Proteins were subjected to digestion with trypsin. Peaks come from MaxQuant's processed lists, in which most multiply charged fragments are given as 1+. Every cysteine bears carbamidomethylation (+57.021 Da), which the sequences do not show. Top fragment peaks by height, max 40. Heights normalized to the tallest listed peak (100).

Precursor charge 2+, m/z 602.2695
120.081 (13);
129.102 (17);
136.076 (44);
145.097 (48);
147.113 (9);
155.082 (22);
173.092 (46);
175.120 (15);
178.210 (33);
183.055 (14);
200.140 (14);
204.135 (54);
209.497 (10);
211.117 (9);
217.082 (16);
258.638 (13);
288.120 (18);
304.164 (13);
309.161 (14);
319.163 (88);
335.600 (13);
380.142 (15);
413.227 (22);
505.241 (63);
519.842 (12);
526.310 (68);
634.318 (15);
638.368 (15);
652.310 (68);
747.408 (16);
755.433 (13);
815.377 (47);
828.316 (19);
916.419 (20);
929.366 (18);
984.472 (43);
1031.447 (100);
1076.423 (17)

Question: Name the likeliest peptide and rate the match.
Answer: ATDTYFWN[Deamidated]GK [99%]

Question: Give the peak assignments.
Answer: 1031.447 y8; 319.163 y3; 652.310 y5; 505.241 y4; 204.135 y2; 145.097 a2; 815.377 y6; 173.092 b2; 136.076 imm. Y; 155.082 b2-H2O; 916.419 y7; 288.120 b3; 129.102 y1-H2O; 217.082 TD internal; 120.081 imm. F; 147.113 y1

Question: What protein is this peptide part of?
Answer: Pseudouridylate synthase TRUB2, mitochondrial (LOC118262883, A0A9R0EFY3, Spodoptera frugiperda), residues 137 to 146 (shared; other genes: 2).

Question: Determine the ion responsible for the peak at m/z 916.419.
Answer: m/z 916.419: y7, the last 7 residues (TYFWNGK), charge 1+.